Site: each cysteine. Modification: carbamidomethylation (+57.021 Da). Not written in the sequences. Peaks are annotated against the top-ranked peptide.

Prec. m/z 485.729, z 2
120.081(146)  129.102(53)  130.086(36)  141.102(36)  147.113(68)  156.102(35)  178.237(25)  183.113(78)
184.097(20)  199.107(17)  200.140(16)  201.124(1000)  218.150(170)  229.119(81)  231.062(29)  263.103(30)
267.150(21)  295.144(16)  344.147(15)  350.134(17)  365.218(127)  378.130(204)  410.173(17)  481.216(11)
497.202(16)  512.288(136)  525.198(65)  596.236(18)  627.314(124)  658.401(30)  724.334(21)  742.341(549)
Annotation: y1 (147.113) | y2 (218.150) | y3 (365.218) | y4 (512.288) | y5 (627.314) | y6 (742.341) | b2 (229.119) | b3 (344.147) | y1-18 (129.102) | y1-17 (130.086) | y2-18 (200.140) | y6-18 (724.334) | a2 (201.124) | internal DD (231.062) | internal DF (263.103) | internal FF-28 (267.150) | internal FF (295.144) | internal DDF (378.130) | internal DFF (410.173) | internal DDFF (525.198) | imm(F) (120.081)
Assignment: DLDDFFAK - 99%
Chemical formula: C45H63N9O15 | Calculated mass: 969.4444 Da | Matched intensity: 91% | Measured neutral mass: 969.443 Da | Peptide ends: one end was not made by the enzyme | Order not shown by the fragments: D1-L2

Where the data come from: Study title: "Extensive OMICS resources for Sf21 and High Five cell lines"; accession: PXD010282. The study covers Spodoptera frugiperda and Trichoplusia ni. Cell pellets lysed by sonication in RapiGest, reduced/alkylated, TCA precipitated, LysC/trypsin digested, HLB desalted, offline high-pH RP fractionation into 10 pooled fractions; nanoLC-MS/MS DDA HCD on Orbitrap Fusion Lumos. The sample: strain: High Five; material: cells; extract: tryptic peptides, high pH reversed-phase prefractionated; method: MaxQuant Andromeda peak list, HCD FTMS. Peptides were produced with trypsin as the protease. Fragment peaks have been charge-reduced to 1+ wherever their charge could be determined.